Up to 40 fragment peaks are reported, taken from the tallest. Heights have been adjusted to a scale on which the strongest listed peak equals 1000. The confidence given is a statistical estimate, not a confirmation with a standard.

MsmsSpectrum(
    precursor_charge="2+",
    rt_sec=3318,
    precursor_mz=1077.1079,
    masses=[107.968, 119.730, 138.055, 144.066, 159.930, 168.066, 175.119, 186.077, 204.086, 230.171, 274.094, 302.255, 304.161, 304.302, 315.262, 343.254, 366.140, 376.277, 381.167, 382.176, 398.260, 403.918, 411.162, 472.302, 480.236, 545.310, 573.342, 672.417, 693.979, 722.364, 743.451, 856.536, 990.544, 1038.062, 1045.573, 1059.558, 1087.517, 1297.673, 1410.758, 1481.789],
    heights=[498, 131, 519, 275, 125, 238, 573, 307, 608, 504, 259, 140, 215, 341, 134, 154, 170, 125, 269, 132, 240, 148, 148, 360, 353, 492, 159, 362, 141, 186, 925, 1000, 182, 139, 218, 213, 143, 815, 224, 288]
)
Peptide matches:
* [TMT6plex]-LETVALPLQGLEDLAADR (0.99)
Mods: a TMT 6/10/11-plex tag on the N-terminus; Molecular formula: C92[13C]4H162N23[15N]O31; Theoretical neutral mass: 2152.1942 Da; Matched intensity: 52%; Bonds covered: 10 of 17; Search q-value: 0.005; Source protein: Microtubule-actin cross-linking factor 1 (Macf1, D3ZHV2); Precursor neutral mass: 2152.201 Da; Order not fixed by the main ion series: P7-L8, G10-D13, L14-D17
Annotation: b6 at 856.536 | b5 at 743.451 | y12 at 1297.673 | y1 at 175.119 | tag ion at 230.171 | y5 at 545.310 | b4 at 672.417 | b2 at 472.302 | y9++ at 480.236 | y14 at 1481.789 | y13 at 1410.758 | b3 at 573.342 | b1 at 343.254 | y10 at 1087.517 | a1 at 315.262

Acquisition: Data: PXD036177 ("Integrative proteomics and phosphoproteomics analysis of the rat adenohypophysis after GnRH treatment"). Sample from Rattus norvegicus. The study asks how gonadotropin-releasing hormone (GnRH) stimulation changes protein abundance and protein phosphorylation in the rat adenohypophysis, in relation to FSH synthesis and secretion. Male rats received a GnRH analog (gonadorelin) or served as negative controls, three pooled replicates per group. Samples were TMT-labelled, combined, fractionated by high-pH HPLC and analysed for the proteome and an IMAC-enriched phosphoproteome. The sample: material: adenohypophysis; multiplexed conditions: negative control and GnRH (gonadorelin) treated. enzyme=trypsin. The instrument in this experiment was Q Exactive HF; ions were fragmented by HCD.